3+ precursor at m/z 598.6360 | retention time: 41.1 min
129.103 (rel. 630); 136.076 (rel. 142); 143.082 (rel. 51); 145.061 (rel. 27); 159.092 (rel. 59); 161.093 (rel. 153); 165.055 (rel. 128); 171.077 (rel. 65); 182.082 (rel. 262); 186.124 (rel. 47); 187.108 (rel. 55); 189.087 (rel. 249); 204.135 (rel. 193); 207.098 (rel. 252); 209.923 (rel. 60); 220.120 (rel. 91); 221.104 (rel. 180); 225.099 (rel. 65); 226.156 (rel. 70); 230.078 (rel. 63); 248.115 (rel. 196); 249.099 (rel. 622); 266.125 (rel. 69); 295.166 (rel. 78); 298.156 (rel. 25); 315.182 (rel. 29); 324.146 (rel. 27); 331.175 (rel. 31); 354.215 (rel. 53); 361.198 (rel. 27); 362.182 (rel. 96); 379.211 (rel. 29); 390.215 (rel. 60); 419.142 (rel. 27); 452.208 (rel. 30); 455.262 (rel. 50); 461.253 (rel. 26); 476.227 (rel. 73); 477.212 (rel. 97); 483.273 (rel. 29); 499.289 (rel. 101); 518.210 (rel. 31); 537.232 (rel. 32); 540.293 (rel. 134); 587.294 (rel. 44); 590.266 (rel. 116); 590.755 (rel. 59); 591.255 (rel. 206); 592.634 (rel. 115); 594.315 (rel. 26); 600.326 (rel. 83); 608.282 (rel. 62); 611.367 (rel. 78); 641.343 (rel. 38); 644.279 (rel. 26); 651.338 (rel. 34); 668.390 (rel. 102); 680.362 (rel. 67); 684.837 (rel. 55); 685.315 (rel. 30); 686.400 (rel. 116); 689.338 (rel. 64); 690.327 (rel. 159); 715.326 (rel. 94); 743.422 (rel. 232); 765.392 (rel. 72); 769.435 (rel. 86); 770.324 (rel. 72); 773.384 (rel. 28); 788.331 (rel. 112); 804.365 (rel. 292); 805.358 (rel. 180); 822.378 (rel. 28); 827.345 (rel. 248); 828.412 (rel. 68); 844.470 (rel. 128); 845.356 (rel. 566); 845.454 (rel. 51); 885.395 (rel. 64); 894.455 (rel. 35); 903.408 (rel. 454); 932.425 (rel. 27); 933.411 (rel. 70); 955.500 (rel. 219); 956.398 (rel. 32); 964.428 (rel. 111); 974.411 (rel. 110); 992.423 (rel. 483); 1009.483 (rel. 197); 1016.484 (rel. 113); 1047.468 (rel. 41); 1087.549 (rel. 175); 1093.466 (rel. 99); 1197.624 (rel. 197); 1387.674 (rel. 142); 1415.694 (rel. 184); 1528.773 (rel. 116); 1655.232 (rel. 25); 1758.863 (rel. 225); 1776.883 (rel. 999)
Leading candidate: QHLDNVDQTGPKAWKG
ID confidence: confident
Other candidates: none in contention
Modified residues: none
Monoisotopic mass: 1792.8856 Da
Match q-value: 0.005
From protein: Ribosomal RNA-processing protein 8 (RRP8, O43159)
Location: 146-161
Assigned peaks: 159.09: immonium W; 186.12: y2-H2O; 187.11: y2-NH3; 204.14: y2; 248.12: b2-H2O; 249.10: b2-NH3; 266.13: b2; 354.22: int GPKA; 361.20: b3-H2O; 362.18: b3-NH3; 379.21: b3; 390.22: y3; 461.25: y4; 476.23: b4-H2O; 477.21: b4-NH3; 483.27: int PKAW; 590.27: b5-H2O; 591.26: b5-NH3; 592.63: prec-H2O+++; 608.28: b5; 611.37: int PKAWK; 686.40: y6; 689.34: b6-H2O; 690.33: b6-NH3; 743.42: y7; 804.37: b7-H2O; 822.38: b7; 844.47: y8; 932.43: b8-H2O; 933.41: b8-NH3; 955.50: y9-NH3; 1087.55: y10; 1387.67: b13-NH3; 1415.69: y13; 1528.77: y14

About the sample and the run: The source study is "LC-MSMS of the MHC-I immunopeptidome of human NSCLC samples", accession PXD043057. Taxon: Homo sapiens. Conditions of this sample: material: lung tumor tissue; clinical group: non-small cell lung carcinoma; extract: MHC class I immunoprecipitation (W6/32), eluted peptides. The peptides were measured without protease digestion. The peptides were measured on orbitrap.